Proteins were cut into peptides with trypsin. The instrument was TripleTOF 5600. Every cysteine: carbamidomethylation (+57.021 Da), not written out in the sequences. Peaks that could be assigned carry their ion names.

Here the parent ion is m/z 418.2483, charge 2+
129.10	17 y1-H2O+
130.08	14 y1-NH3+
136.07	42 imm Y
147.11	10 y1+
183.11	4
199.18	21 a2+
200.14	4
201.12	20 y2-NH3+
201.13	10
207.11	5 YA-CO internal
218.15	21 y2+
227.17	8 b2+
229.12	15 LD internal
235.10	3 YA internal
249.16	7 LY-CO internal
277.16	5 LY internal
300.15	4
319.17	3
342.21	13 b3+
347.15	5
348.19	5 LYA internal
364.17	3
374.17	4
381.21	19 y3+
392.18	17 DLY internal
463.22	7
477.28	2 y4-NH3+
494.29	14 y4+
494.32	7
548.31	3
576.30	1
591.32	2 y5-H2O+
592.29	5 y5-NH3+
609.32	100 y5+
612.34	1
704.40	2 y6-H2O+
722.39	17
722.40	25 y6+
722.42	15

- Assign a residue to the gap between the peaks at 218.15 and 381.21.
  The residue mass of tyrosine (Y) is 163.06, which matches the gap of 163.06.

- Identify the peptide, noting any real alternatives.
  LLDLYAK
Match confidence: 0.99

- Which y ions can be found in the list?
  y1, y2, y3, y4, y5 and y6.

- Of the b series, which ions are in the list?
  b2 and b3.